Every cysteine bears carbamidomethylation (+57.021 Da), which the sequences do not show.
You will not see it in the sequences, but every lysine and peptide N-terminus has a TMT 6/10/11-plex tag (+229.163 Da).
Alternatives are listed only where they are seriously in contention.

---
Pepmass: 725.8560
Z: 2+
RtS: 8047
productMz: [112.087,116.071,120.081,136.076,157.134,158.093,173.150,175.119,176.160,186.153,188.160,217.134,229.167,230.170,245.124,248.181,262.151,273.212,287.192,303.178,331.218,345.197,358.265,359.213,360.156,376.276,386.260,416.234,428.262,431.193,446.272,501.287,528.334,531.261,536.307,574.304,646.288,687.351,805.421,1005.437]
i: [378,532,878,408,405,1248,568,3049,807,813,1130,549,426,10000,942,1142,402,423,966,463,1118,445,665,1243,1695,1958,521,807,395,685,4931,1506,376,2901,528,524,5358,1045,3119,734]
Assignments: {"175.119": "y1", "262.151": "y2", "446.272": "y4", "805.421": "y7", "359.213": "b1", "416.234": "b2", "531.261": "b3", "646.288": "b4", "1005.437": "b7", "158.093": "y1-NH3", "245.124": "y2-NH3", "428.262": "y4-H2O", "331.218": "a1", "360.156": "int. DPF", "431.193": "int. PFDA", "112.087": "imm. R-NH3", "120.081": "imm. F", "230.170": "tag ion"}
Sequences that fit:
1. EGDDPFDALSR (prob. 0.99)
PTMs: only the fixed ones | Formula: C59[13C]4H96N15[15N]O23 | Intensity explained: 71% | Cleavages seen: 7 of 10 | Precursor neutral mass: 1449.697 Da

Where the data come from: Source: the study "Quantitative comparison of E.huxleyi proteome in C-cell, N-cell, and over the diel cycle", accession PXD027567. Sampled organism(s): Emiliania huxleyi. Protein digestion was performed with trypsin. For these measurements the instrument was Q Exactive HF and fragmentation was done by HCD.